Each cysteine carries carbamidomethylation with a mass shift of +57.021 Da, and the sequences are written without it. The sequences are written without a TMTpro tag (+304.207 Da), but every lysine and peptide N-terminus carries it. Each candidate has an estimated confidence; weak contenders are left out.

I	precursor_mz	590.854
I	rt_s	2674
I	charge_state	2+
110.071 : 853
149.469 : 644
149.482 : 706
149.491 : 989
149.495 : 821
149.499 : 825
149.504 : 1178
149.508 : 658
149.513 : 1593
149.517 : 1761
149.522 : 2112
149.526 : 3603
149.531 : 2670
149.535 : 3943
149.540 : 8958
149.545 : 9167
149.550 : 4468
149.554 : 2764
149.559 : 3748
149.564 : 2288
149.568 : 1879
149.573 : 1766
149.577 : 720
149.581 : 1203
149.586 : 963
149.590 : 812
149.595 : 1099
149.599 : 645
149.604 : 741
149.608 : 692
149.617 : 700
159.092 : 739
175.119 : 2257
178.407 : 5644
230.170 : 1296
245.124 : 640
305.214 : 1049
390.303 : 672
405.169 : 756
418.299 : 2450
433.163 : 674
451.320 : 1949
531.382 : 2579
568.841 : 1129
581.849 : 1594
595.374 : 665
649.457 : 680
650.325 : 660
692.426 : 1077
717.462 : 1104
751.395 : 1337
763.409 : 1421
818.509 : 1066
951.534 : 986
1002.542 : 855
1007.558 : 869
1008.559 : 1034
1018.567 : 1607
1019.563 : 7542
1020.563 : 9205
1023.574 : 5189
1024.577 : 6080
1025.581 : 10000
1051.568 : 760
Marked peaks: 159.092 = imm W, 175.119 = y1, 245.124 = y2-17, 305.214 = whole tag, 390.303 = a1, 418.299 = b1, 531.382 = b2, 581.849 = parent-18^2+, 650.325 = y5, 717.462 = b3, 763.409 = y6, 818.509 = b4
Leading candidate: LLWTTSR
Estimated confidence: 90%
Modifications: only the fixed ones; Elemental formula: C48[13C]7H90N12[15N]2O14; Calculated monoisotopic mass: 1179.6936 Da; Intensity explained: 12%; Neutral mass: 1179.693 Da; Residues whose order the peaks leave open: T5-S6

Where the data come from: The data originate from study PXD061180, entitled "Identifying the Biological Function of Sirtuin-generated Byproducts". The biological material was derived from Homo sapiens. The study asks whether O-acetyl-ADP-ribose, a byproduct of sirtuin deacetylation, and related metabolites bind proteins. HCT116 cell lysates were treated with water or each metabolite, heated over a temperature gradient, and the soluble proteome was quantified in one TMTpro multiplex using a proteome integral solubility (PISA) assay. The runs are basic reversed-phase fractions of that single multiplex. Experimental condition: strain: HCT116; material: cell lysate; extract: soluble fraction after 48-58 °C heat gradient; multiplexed treatments: water control, O-acetyl-ADP-ribose, ADP-ribose, nicotinamide, NAD, AMP (1 mM each). Peptides were generated by digestion with trypsin. MS2 spectra: HCD, acquired on Orbitrap Fusion Lumos.